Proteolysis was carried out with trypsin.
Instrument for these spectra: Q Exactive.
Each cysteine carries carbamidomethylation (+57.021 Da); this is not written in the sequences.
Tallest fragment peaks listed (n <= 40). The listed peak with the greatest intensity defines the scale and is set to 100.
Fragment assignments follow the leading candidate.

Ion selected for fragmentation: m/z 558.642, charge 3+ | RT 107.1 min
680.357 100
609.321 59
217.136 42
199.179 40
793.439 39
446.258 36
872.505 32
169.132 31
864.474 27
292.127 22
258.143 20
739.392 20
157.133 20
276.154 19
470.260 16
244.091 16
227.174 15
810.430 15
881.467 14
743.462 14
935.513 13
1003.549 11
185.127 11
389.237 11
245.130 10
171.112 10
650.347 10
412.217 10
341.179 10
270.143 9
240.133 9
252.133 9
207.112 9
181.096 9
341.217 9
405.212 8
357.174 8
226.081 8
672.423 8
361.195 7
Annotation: 680.357 is y6+; 609.321 is y5+; 199.179 is a2+; 793.439 is y7+; 446.258 is y4+; 864.474 is y8+; 292.127 is int AYG; 258.143 is y2-H2O+; 739.392 is b7+; 157.133 is int AI-CO; 276.154 is y2+; 470.260 is b4+; 244.091 is int NE; 227.174 is b2+; 810.430 is b8+; 881.467 is b9+; 935.513 is y9+; 185.127 is int AI; 389.237 is y3+; 171.112 is int GL; 650.347 is b6-H2O+; 412.217 is int PTAAA; 341.179 is int PTAA; 270.143 is int PTA; 252.133 is int PTA-H2O; 341.217 is b3+; 405.212 is int IAYG; 357.174 is int INE; 226.081 is int NE-H2O
Likeliest peptide: IINEPTAAAIAYGLEK [confident, 99%]
Theoretical neutral mass: 1672.9036 Da | Bond coverage: 11 of 15 | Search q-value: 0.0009 | Observed mass: 1672.904 Da